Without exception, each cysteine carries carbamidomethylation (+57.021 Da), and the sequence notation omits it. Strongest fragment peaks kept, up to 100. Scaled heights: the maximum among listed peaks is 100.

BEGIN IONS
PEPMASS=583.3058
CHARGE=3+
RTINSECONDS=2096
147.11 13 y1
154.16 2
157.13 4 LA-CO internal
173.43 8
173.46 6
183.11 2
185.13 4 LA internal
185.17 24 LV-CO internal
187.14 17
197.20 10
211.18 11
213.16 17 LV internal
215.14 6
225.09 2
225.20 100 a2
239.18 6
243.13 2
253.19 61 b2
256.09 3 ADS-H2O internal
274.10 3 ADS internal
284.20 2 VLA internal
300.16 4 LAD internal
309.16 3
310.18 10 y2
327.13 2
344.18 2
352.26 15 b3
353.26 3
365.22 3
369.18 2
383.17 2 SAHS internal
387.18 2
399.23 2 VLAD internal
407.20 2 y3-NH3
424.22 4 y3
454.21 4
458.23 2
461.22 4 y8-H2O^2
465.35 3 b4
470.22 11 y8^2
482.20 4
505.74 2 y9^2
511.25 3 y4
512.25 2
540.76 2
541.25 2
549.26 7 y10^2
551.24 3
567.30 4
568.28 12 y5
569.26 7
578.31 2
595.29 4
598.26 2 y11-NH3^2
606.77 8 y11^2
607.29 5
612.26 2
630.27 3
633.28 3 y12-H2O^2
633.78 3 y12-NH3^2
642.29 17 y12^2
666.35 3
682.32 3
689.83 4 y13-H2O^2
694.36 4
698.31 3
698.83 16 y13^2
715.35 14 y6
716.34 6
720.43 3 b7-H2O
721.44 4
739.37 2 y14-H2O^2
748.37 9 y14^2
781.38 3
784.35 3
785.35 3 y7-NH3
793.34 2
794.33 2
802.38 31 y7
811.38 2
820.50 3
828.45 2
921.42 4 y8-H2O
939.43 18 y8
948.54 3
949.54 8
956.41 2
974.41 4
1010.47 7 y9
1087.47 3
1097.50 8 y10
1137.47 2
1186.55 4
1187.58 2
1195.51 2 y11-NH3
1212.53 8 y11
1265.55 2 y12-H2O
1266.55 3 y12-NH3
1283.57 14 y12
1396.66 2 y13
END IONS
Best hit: [+26.0157]-ILVLADSAHSFGSNYK
Match confidence: 80%
Observed mass: 1746.896 Da

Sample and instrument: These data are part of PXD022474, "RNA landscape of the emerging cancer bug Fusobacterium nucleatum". The sample was taken from Fusobacterium nucleatum subsp. nucleatum ATCC 23726. Proteins were digested with trypsin. Acquisition details: instrument Orbitrap Fusion, fragmentation HCD.